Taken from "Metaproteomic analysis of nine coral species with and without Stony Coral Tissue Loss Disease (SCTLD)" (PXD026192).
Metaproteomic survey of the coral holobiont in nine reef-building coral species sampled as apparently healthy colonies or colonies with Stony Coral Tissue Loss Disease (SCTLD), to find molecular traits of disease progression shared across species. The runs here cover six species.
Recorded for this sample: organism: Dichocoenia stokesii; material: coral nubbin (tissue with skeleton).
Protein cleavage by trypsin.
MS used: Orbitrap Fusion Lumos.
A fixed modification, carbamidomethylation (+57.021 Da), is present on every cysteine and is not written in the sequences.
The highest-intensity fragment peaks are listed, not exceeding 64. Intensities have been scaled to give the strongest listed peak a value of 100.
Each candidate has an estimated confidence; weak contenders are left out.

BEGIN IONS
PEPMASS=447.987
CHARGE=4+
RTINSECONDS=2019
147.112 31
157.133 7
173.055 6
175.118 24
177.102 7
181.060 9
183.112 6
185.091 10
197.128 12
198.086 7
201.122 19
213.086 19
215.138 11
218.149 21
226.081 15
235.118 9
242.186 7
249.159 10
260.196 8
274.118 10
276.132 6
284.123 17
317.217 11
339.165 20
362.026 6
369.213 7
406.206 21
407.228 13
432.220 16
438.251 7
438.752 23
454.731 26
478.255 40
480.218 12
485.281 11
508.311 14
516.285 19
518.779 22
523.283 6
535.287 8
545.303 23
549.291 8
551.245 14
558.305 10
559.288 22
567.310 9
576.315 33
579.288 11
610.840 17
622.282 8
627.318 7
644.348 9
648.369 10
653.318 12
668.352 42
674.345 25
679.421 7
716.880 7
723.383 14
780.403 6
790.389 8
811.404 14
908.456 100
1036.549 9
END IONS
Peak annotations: no assignments
Best candidate: no confident match